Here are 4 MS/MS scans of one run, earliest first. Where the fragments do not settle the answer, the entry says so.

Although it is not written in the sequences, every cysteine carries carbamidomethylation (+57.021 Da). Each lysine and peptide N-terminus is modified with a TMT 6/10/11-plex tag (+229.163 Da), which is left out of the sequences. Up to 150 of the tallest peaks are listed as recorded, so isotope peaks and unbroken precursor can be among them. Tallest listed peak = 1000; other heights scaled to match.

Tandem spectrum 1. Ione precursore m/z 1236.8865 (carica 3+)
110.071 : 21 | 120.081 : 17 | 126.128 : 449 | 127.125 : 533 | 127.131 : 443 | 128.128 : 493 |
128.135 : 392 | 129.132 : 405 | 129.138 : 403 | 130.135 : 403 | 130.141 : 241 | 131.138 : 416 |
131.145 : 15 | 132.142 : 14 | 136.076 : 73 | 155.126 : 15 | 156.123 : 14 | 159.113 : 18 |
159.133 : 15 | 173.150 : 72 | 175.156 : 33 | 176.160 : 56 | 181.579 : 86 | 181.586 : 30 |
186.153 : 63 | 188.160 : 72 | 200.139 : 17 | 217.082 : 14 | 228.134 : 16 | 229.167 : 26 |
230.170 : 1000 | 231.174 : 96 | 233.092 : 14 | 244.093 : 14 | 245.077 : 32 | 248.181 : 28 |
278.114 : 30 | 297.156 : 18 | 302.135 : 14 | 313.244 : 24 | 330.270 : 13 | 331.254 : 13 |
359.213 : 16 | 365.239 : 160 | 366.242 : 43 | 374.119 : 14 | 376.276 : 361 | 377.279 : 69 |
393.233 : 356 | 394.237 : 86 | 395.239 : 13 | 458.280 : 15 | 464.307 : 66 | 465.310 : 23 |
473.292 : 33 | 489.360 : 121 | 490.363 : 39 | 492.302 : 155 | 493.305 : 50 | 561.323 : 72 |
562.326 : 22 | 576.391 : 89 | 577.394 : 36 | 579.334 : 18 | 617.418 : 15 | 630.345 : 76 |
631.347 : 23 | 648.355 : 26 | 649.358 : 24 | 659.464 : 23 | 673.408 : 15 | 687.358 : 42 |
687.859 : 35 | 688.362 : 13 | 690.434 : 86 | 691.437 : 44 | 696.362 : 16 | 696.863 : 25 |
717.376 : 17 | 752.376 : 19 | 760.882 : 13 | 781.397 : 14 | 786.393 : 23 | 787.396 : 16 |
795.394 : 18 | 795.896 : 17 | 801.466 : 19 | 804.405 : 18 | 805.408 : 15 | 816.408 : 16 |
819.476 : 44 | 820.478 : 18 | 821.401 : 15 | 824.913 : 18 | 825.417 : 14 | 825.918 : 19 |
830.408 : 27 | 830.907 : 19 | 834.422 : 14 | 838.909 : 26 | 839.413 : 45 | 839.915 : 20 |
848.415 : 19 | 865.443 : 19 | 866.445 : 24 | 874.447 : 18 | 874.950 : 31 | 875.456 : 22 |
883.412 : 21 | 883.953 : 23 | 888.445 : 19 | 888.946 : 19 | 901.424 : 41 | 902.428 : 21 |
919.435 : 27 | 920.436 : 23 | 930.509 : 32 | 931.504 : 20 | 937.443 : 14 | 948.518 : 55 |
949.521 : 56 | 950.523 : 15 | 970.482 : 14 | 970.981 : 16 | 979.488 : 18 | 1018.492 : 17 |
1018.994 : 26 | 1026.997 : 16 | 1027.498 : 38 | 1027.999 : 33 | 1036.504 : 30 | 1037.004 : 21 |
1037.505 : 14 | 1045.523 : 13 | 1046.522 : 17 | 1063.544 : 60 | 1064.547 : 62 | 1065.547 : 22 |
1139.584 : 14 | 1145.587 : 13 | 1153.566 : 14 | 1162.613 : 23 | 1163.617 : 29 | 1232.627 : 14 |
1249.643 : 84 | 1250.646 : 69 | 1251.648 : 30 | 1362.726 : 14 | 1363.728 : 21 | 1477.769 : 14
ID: YVSS[Phospho]SSDKDES[Phospho]S[Phospho]VYNISVDEENSLK
ID confidence: 15%
Other contenders: YVSS[Phospho]SSDKDES[Phospho]SVY[Phospho]NISVDEENSLK (confidence 10%); YVSS[Phospho]SSDKDESS[Phospho]VY[Phospho]NISVDEENSLK (confidence 10%); YVSSS[Phospho]SDKDES[Phospho]S[Phospho]VYNISVDEENSLK (confidence 10%); another sequence or form (confidence 55%)
Too few site-determining ions to place the modification firmly.
Annotated peaks under the best match:
ion	m/z
tag reporter	126.128
tag reporter	127.125
tag reporter	127.131
tag reporter	128.128
tag reporter	128.135
tag reporter	129.132
tag reporter	129.138
tag reporter	130.135
tag reporter	130.141
tag reporter	131.138
tag reporter	131.145
tag reporter M+1	132.142
imm(Y)	136.076
internal NI-CO	200.139
internal DE-CO	217.082
internal NI	228.134
intact tag	230.170
intact tag M+1	231.174
internal EN	244.093
internal DE	245.077
internal YN	278.114
internal SVD	302.135
a1	365.239
a1 M+1	366.242
internal DEE	374.119
y1	376.276
y1 M+1	377.279
b1	393.233
b1 M+1	394.237
b1 M+2	395.239
a2	464.307
a2 M+1	465.310
internal DK	473.292
y2	489.360
y2 M+1	490.363
b2	492.302
b2 M+1	493.305
b3-H2O	561.323
b3-H2O M+1	562.326
y3	576.391
y3 M+1	577.394
b3	579.334
b4-H3PO4	648.355
y4-NH3	673.408
y4	690.434
y4 M+1	691.437
y5-H2O	801.466
y5	819.476
y5 M+1	820.478
y6-H2O	930.509
y6-H2O M+1	931.504
b7-H3PO4	937.443
y6	948.518
y6 M+1	949.521
y6 M+2	950.523
y7-NH3	1046.522
y7	1063.544
y7 M+1	1064.547
y7 M+2	1065.547
y8-NH3	1145.587
y8	1162.613
y8 M+1	1163.617
y9-NH3	1232.627
y9	1249.643
y9 M+1	1250.646
y9 M+2	1251.648
y10	1362.726
y10 M+1	1363.728

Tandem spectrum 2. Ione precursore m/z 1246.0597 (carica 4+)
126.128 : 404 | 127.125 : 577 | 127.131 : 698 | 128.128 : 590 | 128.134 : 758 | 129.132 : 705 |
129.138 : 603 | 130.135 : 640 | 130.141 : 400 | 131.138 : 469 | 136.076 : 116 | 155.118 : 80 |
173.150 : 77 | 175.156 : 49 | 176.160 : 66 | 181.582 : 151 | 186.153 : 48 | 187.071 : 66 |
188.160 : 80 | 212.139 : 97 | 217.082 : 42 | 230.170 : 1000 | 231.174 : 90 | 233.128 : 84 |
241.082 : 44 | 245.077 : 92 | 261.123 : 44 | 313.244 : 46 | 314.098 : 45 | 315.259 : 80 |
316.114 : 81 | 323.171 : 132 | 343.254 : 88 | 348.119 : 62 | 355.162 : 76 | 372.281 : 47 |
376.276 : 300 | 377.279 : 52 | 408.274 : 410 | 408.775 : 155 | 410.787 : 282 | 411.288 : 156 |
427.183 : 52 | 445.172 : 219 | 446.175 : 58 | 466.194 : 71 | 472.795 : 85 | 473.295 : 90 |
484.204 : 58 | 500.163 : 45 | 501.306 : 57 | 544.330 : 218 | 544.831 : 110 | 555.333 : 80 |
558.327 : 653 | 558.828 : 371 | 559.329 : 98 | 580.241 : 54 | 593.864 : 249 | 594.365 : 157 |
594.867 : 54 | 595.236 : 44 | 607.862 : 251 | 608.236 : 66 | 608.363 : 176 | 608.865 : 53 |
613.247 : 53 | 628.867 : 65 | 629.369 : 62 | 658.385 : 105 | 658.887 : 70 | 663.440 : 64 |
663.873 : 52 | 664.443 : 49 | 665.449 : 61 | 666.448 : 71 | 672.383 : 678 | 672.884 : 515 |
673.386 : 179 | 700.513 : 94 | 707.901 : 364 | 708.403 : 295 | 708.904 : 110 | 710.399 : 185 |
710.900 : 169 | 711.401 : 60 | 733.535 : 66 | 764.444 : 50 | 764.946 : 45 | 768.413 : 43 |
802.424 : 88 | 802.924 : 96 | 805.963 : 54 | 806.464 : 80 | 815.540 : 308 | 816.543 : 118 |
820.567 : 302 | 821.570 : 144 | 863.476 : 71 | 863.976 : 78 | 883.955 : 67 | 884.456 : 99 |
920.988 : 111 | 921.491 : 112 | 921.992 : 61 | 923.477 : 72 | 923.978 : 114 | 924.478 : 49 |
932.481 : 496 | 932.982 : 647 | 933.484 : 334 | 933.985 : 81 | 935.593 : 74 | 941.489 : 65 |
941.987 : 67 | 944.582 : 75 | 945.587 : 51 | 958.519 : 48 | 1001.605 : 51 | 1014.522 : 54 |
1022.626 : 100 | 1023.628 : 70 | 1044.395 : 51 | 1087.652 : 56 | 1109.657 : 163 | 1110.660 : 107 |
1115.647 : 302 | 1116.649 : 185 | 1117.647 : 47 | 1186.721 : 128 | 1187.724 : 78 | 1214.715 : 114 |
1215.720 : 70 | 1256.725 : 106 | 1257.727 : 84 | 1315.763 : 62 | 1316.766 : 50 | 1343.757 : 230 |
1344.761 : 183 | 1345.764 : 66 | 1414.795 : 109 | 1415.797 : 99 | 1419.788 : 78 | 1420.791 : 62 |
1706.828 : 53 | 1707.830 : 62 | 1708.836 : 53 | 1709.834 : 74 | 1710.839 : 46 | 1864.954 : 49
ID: LKDEGNVEALT[Phospho]DDGEEGS[Phospho]INEADPYS[Phospho]DYFSSDSKK
ID confidence: 98%
Other contenders: none in contention
Mods: phosphorylation on T11, phosphorylation on S18 and phosphorylation on S26
Theoretical neutral mass: 4980.2215 Da
Backbone bonds with an ion: 18 of 34
Protein's organism: Plasmodium falciparum
Annotated peaks:
ion	m/z
tag reporter	126.128
tag reporter	127.125
tag reporter	127.131
tag reporter	128.128
tag reporter	128.134
tag reporter	129.132
tag reporter	129.138
tag reporter	130.135
tag reporter	130.141
tag reporter	131.138
imm(Y)	136.076
internal EG	187.071
internal DE-CO	217.082
intact tag	230.170
intact tag M+1	231.174
internal PY-CO	233.128
internal DE	245.077
internal PY	261.123
a1	315.259
internal GEE	316.114
b1	343.254
y1	376.276
y1 M+1	377.279
b3²⁺	408.274
b3²⁺ M+1	408.775
y3²⁺	410.787
y3²⁺ M+1	411.288
b4²⁺	472.795
internal KD	473.295
b5²⁺	501.306
y6²⁺	555.333
b6²⁺	558.327
b6²⁺ M+1	558.828
b6²⁺ M+2	559.329
b7²⁺	607.862
b7²⁺ M+1	608.363
b7²⁺ M+2	608.865
y7²⁺	628.867
y7²⁺ M+1	629.369
b8-NH3²⁺	663.873
b8²⁺	672.383
b8²⁺ M+1	672.884
b8²⁺ M+2	673.386
b2	700.513
b9²⁺	707.901
b9²⁺ M+1	708.403
b9²⁺ M+2	708.904
y8²⁺	710.399
y8²⁺ M+1	710.900
y8²⁺ M+2	711.401
y2	733.535
b10²⁺	764.444
b10²⁺ M+1	764.946
y10-H3PO4²⁺	802.424
y10-H3PO4²⁺ M+1	802.924
b11-H3PO4²⁺	805.963
b11-H3PO4²⁺ M+1	806.464
b3	815.540
b3 M+1	816.543
y3	820.567
y3 M+1	821.570
b12-H3PO4²⁺	863.476
b12-H3PO4²⁺ M+1	863.976
y11-H3PO4²⁺	883.955
y11-H3PO4²⁺ M+1	884.456
b13-H3PO4²⁺	920.988
b13-H3PO4²⁺ M+1	921.491
b13-H3PO4²⁺ M+2	921.992
y12-H3PO4²⁺	932.481
y12-H3PO4²⁺ M+1	932.982
y12-H3PO4²⁺ M+2	933.484
y12-H3PO4²⁺ M+3	933.985
y4	935.593
b4	944.582
b4 M+1	945.587
b5	1001.605
y5	1022.626
y5 M+1	1023.628
a6	1087.652
y6	1109.657
y6 M+1	1110.660
b6	1115.647
b6 M+1	1116.649
b6 M+2	1117.647
a7	1186.721
a7 M+1	1187.724
b7	1214.715
b7 M+1	1215.720
y7	1256.725
y7 M+1	1257.727
a8	1315.763
a8 M+1	1316.766
b8	1343.757
b8 M+1	1344.761
b8 M+2	1345.764
b9	1414.795
b9 M+1	1415.797
y8	1419.788
y8 M+1	1420.791

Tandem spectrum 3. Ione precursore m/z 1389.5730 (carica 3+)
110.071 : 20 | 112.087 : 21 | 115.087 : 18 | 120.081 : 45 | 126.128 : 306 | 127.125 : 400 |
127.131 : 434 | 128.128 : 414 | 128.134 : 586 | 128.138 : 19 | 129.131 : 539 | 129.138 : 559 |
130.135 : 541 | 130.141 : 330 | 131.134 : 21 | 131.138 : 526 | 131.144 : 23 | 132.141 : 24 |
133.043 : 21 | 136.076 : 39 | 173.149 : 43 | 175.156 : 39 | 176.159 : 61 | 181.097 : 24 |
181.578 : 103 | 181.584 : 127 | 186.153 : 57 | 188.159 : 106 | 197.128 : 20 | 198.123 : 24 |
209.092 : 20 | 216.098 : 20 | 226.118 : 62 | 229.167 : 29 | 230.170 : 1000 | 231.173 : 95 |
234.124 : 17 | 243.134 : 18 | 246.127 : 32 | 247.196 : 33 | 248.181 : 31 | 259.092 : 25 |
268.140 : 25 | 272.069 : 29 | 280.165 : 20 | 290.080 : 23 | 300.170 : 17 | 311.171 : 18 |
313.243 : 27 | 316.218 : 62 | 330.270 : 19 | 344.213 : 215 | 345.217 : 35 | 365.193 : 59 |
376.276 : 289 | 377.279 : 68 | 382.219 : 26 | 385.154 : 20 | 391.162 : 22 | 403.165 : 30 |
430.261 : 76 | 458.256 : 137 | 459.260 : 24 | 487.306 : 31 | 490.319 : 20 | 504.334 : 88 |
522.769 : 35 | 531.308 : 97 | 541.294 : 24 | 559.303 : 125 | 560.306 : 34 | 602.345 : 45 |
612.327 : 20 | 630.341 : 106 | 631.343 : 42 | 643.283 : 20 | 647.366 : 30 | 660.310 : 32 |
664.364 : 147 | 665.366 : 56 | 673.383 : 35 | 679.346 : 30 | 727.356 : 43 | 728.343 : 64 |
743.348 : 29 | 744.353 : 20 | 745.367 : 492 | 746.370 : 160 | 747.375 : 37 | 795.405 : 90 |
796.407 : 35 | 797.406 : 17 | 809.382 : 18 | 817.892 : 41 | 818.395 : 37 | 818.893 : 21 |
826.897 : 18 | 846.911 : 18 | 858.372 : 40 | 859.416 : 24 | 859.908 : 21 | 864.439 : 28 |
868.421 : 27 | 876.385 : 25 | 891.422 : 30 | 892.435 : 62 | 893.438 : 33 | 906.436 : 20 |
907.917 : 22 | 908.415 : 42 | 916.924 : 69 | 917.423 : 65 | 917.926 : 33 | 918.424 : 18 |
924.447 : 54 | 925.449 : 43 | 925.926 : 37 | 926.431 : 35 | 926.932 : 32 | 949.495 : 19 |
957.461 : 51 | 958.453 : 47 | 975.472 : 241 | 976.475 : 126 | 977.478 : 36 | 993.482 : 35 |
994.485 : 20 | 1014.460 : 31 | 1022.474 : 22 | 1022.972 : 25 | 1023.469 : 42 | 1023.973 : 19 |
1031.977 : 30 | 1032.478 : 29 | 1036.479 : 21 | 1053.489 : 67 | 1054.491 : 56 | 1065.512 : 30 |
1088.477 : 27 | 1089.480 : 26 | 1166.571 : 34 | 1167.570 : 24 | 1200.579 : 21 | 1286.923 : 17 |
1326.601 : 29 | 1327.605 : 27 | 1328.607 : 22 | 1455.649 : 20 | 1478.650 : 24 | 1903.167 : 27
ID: NNTADFT[Phospho]PQRYDT[Phospho]DQT[Phospho]INFECIEEMCQK
ID confidence: 55%
Other contenders: another sequence or form (confidence 45%)
Annotated peaks:
ion	m/z
imm(R-NH3)	112.087
imm(F)	120.081
tag reporter	126.128
tag reporter	127.125
tag reporter	127.131
tag reporter	128.128
tag reporter	128.134
tag reporter	128.138
tag reporter	129.131
tag reporter	129.138
tag reporter	130.135
tag reporter	130.141
tag reporter	131.134
tag reporter	131.138
tag reporter	131.144
tag reporter M+1	132.141
imm(C(cam))	133.043
imm(Y)	136.076
internal PQ-CO	198.123
internal NT	216.098
internal PQ	226.118
intact tag	230.170
intact tag M+1	231.173
internal IE	243.134
internal EE	259.092
internal EC-H2O	272.069
internal EC	290.080
a1	316.218
b1	344.213
b1 M+1	345.217
y1	376.276
y1 M+1	377.279
internal PQR	382.219
internal ECI-H2O	385.154
internal NFE	391.162
internal ECI	403.165
a2	430.261
b2	458.256
b2 M+1	459.260
y2-NH3	487.306
y2	504.334
a3	531.308
b3-H2O	541.294
b3	559.303
b3 M+1	560.306
a4	602.345
b4-H2O	612.327
b4	630.341
b4 M+1	631.343
internal PQRYD	660.310
y3	664.364
y3 M+1	665.366
b5-H2O	727.356
b5-NH3	728.343
b5	745.367
b5 M+1	746.370
b5 M+2	747.375
y4	795.405
y4 M+1	796.407
y4 M+2	797.406
b12-H3PO4²⁺	817.892
b12-H3PO4²⁺ M+1	818.395
b12-H3PO4²⁺ M+2	818.893
b12-NH3²⁺	858.372
a6	864.439
b6	892.435
b6 M+1	893.438
y5-H2O	906.436
y5	924.447
y5 M+1	925.449
b7-H3PO4	975.472
b7-H3PO4 M+1	976.475
b7-H3PO4 M+2	977.478
y6	1053.489
y6 M+1	1054.491
y7	1166.571
y7 M+1	1167.570
b9-H3PO4	1200.579
y8	1326.601
y8 M+1	1327.605
y8 M+2	1328.607
y9	1455.649

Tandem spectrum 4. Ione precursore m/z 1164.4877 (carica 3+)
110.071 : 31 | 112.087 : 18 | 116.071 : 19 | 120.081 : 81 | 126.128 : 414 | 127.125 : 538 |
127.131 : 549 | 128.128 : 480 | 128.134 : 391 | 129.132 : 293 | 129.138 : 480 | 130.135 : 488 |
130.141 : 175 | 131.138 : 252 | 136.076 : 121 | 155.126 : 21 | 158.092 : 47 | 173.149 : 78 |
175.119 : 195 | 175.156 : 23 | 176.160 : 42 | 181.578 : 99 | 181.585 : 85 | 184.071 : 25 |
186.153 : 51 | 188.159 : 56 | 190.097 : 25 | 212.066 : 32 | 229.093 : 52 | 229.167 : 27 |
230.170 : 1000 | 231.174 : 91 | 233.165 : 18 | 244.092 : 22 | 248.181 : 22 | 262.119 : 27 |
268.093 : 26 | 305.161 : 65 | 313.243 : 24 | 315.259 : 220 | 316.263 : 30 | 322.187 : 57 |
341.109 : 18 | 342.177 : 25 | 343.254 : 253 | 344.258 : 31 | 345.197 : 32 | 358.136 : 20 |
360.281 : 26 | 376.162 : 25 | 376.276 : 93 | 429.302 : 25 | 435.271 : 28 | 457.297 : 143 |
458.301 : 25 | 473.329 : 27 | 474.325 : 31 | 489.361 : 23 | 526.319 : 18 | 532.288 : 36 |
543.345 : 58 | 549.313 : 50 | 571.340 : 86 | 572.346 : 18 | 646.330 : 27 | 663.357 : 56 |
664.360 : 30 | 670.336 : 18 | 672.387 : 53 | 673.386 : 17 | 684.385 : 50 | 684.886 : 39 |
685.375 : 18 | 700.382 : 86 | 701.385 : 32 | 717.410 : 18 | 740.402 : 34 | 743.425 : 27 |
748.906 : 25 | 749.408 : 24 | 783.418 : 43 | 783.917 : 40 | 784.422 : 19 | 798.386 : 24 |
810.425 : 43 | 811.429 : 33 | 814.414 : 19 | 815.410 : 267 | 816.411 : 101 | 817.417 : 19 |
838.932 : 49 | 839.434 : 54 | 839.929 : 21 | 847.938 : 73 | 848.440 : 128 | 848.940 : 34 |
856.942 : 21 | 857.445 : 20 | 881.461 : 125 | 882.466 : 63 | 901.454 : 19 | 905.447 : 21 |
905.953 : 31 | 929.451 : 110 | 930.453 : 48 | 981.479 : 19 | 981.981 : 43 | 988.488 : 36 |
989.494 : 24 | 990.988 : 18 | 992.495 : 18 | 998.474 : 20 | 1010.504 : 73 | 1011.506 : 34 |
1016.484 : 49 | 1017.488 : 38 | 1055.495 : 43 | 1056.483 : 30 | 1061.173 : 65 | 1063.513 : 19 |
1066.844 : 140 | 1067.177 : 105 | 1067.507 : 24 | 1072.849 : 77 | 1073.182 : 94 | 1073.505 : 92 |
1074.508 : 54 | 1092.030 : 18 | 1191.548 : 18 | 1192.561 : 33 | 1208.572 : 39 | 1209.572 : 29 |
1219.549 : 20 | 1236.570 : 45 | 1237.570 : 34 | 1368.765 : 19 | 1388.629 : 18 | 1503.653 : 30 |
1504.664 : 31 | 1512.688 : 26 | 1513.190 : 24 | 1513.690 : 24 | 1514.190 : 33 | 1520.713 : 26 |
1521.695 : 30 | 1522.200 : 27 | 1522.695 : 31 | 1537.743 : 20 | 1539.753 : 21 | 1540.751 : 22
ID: INNEDNSGYS[Phospho]T[Phospho]DES[Phospho]EKEAFNNLFR
ID confidence: 90%
Other contenders: none in contention
Mods: phosphorylation on S10, phosphorylation on T11 and phosphorylation on S14
Theoretical neutral mass: 3490.4410 Da
Backbone bonds with an ion: 18 of 23
Protein's organism: Plasmodium falciparum
Annotated peaks:
ion	m/z
imm(R-NH3)	112.087
imm(F)	120.081
tag reporter	126.128
tag reporter	127.125
tag reporter	127.131
tag reporter	128.128
tag reporter	128.134
tag reporter	129.132
tag reporter	129.138
tag reporter	130.135
tag reporter	130.141
tag reporter	131.138
imm(Y)	136.076
y1-NH3	158.092
y1	175.119
internal NN	229.093
intact tag	230.170
intact tag M+1	231.174
internal NE	244.092
internal FN	262.119
y2-NH3	305.161
a1	315.259
a1 M+1	316.263
y2	322.187
internal NNL	342.177
b1	343.254
b1 M+1	344.258
internal NNE	358.136
internal FNN	376.162
a2	429.302
y3	435.271
b2	457.297
b2 M+1	458.301
y4-NH3	532.288
a3	543.345
y4	549.313
b3	571.340
b3 M+1	572.346
y5-NH3	646.330
y5	663.357
y5 M+1	664.360
a4	672.387
a4 M+1	673.386
y9²⁺	684.385
y9²⁺ M+1	684.886
b4	700.382
b4 M+1	701.385
y10²⁺	748.906
y10²⁺ M+1	749.408
y11-H3PO4²⁺	783.418
y11-H3PO4²⁺ M+1	783.917
y11-H3PO4²⁺ M+2	784.422
b5-NH3	798.386
y6	810.425
y6 M+1	811.429
b5	815.410
b5 M+1	816.411
b5 M+2	817.417
y12-H3PO4²⁺	847.938
y12-H3PO4²⁺ M+1	848.440
y12-H3PO4²⁺ M+2	848.940
y7	881.461
y7 M+1	882.466
a6	901.454
y13-H3PO4²⁺	905.447
y13-H3PO4²⁺ M+1	905.953
b6	929.451
b6 M+1	930.453
a7	988.488
a7 M+1	989.494
y8-H2O	992.495
b7-H2O	998.474
y8	1010.504
y8 M+1	1011.506
b7	1016.484
b7 M+1	1017.488
b8-H2O	1055.495
b8-NH3	1056.483
a9	1208.572
a9 M+1	1209.572
b9-NH3	1219.549
b9	1236.570
b9 M+1	1237.570

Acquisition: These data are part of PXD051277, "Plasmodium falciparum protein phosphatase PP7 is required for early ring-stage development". Organism(s): Plasmodium falciparum 3D7. Sample conditions: strain: 3D7 DiCre PP7-HA:loxP; material: schizonts (saponin-lysed parasite pellet); medium: RPMI 1640 with Albumax II in human erythrocytes; extract: SMOAC phosphopeptide enrichment, basic reversed-phase fractionation; tmt channels: vehicle (DMSO) vs rapamycin-induced PP7 disruption, 5 each; fraction: fraction 4. Enzyme used for proteolysis: trypsin. Fragmentation: HCD; instrument: Orbitrap Eclipse.